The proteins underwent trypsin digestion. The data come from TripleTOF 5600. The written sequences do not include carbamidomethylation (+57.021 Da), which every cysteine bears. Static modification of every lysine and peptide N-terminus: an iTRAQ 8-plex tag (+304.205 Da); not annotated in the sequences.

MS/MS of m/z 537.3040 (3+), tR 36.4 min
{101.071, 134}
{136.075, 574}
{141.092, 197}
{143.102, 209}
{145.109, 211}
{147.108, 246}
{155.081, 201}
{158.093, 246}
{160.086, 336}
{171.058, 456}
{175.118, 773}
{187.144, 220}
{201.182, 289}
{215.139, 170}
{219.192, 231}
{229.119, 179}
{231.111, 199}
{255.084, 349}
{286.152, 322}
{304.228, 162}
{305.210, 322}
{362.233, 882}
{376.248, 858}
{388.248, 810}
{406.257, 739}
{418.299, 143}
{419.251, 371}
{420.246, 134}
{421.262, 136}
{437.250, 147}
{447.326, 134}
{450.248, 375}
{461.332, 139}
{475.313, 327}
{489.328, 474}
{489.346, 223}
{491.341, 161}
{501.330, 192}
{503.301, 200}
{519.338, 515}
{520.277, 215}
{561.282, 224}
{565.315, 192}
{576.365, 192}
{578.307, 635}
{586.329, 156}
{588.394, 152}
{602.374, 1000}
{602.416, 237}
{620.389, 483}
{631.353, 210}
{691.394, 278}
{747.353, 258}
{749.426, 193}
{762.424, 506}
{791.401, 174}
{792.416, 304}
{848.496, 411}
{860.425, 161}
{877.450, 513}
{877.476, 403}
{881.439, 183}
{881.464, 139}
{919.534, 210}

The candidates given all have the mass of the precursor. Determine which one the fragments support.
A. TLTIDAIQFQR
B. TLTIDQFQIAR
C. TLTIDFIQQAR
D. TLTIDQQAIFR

Which one? A, TLTIDAIQFQR.

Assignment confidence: 90%
Annotation:
| m/z | ion |
|---|---|
| 101.071 | imm Q |
| 158.093 | y1-NH3 |
| 175.118 | y1 |
| 286.152 | y2-NH3 |
| 305.210 | whole tag |
| 406.257 | b1 |
| 450.248 | y3 |
| 491.341 | a2 |
| 501.330 | b2-H2O |
| 519.338 | b2 |
| 561.282 | y4-NH3 |
| 578.307 | y4 |
| 602.374 | b3-H2O |
| 620.389 | b3 |
| 691.394 | y5 |
| 762.424 | y6 |
| 848.496 | b5 |
| 860.425 | y7-NH3 |
| 877.450 | y7 |
| 919.534 | b6 |